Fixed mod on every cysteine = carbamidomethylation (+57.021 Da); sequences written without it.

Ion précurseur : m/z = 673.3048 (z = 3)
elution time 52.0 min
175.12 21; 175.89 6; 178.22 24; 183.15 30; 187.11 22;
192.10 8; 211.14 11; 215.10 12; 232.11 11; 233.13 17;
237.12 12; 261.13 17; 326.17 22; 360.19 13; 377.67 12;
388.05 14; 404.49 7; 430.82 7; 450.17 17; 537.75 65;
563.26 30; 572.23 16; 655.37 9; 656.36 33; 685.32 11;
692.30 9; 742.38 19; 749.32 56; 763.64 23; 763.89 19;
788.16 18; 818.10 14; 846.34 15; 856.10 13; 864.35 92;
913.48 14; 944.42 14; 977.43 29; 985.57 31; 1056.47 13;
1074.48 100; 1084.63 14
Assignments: y(1) 175.12; int. PL-28 183.15; int. PL 211.14; a(2) 237.12; int. PLD 326.17; y(3) 450.17; y(9)^2 537.75; y(4) 563.26; b(5) 572.23; b(6) 685.32; y(5) 692.30; y(6) 749.32; y(7)-18 846.34; y(7) 864.35; b(8) 944.42; y(8) 977.43; y(9)-18 1056.47; y(9) 1074.48
Peptide: YTSGYLCVPLDGEICDR, very high
PTMs: only the fixed ones; Chemical formula: C86H132N22O30S2; Explained intensity: 60%; Bond coverage: 10 of 16; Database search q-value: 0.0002; Precursor neutral mass: 2016.893 Da

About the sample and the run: The sample analysed here came from Mycolicibacterium smegmatis. The proteins underwent trypsin digestion. Instrument and fragmentation method: Orbitrap Fusion Lumos, HCD.